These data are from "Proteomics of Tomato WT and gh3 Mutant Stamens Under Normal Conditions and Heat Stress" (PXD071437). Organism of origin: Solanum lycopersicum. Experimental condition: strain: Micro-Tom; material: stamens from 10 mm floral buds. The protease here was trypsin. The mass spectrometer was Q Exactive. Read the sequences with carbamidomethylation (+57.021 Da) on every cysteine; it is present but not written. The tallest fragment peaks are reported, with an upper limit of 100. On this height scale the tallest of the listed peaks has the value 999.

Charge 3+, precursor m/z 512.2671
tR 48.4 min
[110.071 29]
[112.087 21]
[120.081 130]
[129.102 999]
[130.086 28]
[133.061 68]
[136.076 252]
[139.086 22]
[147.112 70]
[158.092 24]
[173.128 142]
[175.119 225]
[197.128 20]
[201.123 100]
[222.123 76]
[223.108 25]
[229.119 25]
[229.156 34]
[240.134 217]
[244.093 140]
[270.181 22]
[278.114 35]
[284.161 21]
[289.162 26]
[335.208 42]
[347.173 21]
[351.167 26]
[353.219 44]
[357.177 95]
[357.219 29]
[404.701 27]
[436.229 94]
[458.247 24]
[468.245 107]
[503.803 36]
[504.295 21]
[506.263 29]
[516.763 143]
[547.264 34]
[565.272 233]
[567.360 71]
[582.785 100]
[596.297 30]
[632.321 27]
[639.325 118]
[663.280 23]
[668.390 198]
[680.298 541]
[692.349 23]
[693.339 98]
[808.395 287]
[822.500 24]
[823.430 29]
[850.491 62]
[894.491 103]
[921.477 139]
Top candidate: EKLDQLKDEFNR (very strong)
Modifications: none; Precursor error: +0.5 ppm; Explained intensity: 50%; Protein: acetyl-CoA carboxytransferase (LOC101256513, A0A3Q7HZ02); Position in protein: 518-529; Species: Solanum lycopersicum; Order not shown by the fragments: E1-K2, D4-Q5
Annotated peaks: 112.087 -> R-17 immonium, 120.081 -> F immonium, 158.092 -> y1-17, 175.119 -> y1, 229.119 -> internal LD, 240.134 -> b2-18, 244.093 -> internal DQ, 289.162 -> y2, 353.219 -> b3-18, 357.177 -> internal LDQ, 404.701 -> y6^2, 436.229 -> y3, 468.245 -> b4-18, 506.263 -> prec-18^3, 516.763 -> y8-17^2, 547.264 -> y4-18, 565.272 -> y4, 582.785 -> y9^2, 596.297 -> b5-18, 639.325 -> y10^2, 680.298 -> y5, 808.395 -> y6, 921.477 -> y7
Further peaks fit a co-eluting peptide: ISRPLPWR (2+), giving 201.123 -> b2, 458.247 -> y3, 567.360 -> b5, 668.390 -> y5, 850.491 -> b7